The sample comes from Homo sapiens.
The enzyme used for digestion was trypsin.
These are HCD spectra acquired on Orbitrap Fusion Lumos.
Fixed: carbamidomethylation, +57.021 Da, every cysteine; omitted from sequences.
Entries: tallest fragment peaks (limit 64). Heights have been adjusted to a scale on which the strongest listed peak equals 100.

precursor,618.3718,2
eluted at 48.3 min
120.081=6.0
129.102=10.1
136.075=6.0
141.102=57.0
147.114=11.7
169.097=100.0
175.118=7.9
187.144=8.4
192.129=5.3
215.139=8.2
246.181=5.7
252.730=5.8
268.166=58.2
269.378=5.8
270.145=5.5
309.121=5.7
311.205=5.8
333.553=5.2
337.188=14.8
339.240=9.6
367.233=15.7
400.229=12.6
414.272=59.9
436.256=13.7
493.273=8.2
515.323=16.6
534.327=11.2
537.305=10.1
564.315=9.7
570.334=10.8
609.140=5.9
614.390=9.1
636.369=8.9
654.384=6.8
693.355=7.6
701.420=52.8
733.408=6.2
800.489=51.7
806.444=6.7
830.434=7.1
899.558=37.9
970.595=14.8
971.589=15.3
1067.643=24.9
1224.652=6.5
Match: PAPAVVSVTPAVK
Confidence: firm
Lower-ranked matches: none close
Mods: none
Elemental formula: C57H98N14O16
Mass error: +0.4 ppm
Bonds covered: 10 of 12
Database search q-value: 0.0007
Organism: Homo sapiens
Measured neutral mass: 1234.729 Da
Identified fragments: {"147.114": "y1", "246.181": "y2", "414.272": "y4", "515.323": "y5", "614.390": "y6", "701.420": "y7", "800.489": "y8", "899.558": "y9", "970.595": "y10", "1067.643": "y11", "534.327": "y11^2+", "169.097": "b2", "337.188": "b4", "436.256": "b5", "129.102": "y1-18", "141.102": "a2", "268.166": "int. PAV", "270.145": "int. TPA", "367.233": "int. PAVV"}